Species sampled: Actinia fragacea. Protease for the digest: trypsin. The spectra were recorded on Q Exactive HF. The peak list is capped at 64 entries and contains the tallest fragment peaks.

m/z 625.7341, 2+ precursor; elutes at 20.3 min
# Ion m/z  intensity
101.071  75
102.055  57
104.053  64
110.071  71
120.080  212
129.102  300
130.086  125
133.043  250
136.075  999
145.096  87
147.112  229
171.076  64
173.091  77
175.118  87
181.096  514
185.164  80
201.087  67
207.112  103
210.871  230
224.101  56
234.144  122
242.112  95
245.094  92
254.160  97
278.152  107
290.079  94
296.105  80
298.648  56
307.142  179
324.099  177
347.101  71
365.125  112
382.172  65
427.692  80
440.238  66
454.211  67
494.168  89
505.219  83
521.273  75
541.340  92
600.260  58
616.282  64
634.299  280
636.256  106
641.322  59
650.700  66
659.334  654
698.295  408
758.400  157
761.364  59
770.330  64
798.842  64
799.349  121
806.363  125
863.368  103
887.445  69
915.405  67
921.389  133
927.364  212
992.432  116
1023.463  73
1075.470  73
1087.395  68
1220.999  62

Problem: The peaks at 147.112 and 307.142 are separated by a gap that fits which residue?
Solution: gap=160.030; residue=cysteine (C) with carbamidomethylation; residue mass=160.031

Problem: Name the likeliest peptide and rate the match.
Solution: YC[Carbamidomethyl]NDPM[Oxidation]FC[Carbamidomethyl]K 85%; YC[Carbamidomethyl]NDP[Oxidation]MFC[Carbamidomethyl]K 15%
Positional isomers that this scan does not fully resolve.

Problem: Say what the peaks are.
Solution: 104.053 -> imm. M; 120.080 -> imm. F; 129.102 -> y1-H2O; 130.086 -> y1-NH3; 133.043 -> imm. C(cam); 136.075 -> imm. Y; 147.112 -> y1; 296.105 -> a2; 307.142 -> y2; 324.099 -> b2; 454.211 -> y3; 634.299 -> y5-CH4SO; 698.295 -> y5; 863.368 -> y7-CH4SO; 927.364 -> y7; 1087.395 -> y8

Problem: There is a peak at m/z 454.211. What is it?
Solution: The ion y3 gives the peak at m/z 454.211; it corresponds to the last 3 residues (FCK), charge 1+.

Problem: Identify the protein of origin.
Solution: PC3-like endoprotease variant B (LOC116304938, A0A6P8ITN1, Actinia tenebrosa), residues 133 to 141.